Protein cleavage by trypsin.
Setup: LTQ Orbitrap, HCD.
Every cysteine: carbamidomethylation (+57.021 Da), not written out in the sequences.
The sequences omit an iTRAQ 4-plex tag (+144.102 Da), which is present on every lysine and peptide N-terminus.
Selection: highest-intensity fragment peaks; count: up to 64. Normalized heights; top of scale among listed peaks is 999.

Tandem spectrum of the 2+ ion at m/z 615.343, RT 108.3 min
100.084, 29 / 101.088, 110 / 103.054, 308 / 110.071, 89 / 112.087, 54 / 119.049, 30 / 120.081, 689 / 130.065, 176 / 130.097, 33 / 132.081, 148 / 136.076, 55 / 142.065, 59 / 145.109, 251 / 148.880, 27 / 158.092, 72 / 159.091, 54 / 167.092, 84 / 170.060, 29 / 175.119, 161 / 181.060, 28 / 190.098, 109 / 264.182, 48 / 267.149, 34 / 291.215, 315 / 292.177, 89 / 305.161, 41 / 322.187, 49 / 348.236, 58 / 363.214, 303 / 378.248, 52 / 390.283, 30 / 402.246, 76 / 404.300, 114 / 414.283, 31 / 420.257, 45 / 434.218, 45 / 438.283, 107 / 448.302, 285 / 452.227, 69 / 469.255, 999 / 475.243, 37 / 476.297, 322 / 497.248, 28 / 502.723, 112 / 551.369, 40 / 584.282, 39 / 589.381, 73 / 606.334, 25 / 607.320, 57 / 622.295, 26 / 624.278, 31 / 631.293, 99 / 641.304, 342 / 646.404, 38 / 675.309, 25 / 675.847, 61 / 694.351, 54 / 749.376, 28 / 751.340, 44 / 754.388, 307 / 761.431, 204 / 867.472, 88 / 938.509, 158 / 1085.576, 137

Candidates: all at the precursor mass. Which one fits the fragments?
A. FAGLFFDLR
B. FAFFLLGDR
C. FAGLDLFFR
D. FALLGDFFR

D = FALLGDFFR. Matched b and y ions per candidate: 5 for A, 5 for B, 8 for C and 14 for D.

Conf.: confident
Identified fragments: 112.087 -> imm. R-NH3; 120.081 -> imm. F; 145.109 -> cleaved tag; 158.092 -> y1-NH3; 175.119 -> y1; 264.182 -> a1; 292.177 -> b1; 305.161 -> y2-NH3; 322.187 -> y2; 363.214 -> b2; 448.302 -> a3; 452.227 -> y3-NH3; 469.255 -> y3; 476.297 -> b3; 584.282 -> y4; 589.381 -> b4; 606.334 -> prec-H2O++; 624.278 -> y5-NH3; 641.304 -> y5; 646.404 -> b5; 754.388 -> y6; 761.431 -> b6; 867.472 -> y7; 938.509 -> y8